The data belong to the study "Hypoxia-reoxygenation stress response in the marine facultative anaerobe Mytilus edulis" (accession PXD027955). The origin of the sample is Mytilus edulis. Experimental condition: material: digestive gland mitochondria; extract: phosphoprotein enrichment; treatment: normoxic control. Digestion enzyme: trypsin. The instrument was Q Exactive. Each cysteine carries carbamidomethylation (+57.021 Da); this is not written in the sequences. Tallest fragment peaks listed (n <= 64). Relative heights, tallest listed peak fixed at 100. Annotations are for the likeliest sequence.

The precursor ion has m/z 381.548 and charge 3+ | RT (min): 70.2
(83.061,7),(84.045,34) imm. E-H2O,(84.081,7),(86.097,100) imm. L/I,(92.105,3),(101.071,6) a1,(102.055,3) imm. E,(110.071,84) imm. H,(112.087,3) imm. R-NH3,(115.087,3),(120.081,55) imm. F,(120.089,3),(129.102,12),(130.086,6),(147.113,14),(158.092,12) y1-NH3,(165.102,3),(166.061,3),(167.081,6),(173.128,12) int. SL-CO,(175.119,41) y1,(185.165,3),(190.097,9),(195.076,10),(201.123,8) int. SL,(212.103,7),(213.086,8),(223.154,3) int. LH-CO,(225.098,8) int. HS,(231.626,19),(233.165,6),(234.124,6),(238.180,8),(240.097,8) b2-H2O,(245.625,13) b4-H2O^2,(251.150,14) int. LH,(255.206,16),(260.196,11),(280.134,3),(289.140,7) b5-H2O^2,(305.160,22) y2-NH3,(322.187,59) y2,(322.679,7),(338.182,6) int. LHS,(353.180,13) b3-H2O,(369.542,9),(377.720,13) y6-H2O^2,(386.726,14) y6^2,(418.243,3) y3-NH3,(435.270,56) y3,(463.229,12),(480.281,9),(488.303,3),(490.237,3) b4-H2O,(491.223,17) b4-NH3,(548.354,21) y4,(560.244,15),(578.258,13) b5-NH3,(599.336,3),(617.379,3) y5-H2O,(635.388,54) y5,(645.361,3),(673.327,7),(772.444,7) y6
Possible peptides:
  QELHSLIFR - very high, 99%
Modified residues: none
Monoisotopic mass: 1141.6244 Da
Matched intensity: 75%
Cleavages seen: 6 of 8
Measured neutral mass: 1141.622 Da
Residues whose order the peaks leave open: Q1-L3